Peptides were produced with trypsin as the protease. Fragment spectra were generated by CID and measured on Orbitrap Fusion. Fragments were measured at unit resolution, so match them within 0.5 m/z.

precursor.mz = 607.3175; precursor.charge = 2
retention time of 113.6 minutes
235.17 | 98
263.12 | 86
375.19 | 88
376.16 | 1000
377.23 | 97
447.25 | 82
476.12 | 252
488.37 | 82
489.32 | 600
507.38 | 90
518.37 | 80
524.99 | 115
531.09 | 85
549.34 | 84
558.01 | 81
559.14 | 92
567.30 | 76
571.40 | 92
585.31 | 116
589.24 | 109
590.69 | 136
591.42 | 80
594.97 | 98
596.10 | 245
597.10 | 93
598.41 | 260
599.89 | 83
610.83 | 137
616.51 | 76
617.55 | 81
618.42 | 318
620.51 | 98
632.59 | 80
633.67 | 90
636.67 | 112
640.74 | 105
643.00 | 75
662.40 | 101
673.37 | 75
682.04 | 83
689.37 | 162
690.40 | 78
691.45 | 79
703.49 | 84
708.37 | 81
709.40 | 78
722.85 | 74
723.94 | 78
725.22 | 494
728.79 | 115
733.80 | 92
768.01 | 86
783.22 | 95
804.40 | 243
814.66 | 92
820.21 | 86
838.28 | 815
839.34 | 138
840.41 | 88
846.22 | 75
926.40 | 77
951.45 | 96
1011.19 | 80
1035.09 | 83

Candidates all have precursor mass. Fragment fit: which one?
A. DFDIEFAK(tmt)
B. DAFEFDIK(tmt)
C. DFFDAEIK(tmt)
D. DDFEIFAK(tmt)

C fits best.

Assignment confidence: 99%
Peak assignments:
| m/z | ion |
|---|---|
| 376.16 | y1 |
| 489.32 | y2 |
| 618.42 | y3 |
| 689.37 | y4 |
| 804.40 | y5 |
| 951.45 | y6 |
| 263.12 | b2 |
| 524.99 | b4 |
| 596.10 | b5 |
| 725.22 | b6 |
| 838.28 | b7 |
| 820.21 | b7-H2O |
| 598.41 | precursor-H2O++ |
| 377.23 | y1 iso1 |
| 597.10 | b5 iso1 |
| 690.40 | y4 iso1 |
| 839.34 | b7 iso1 |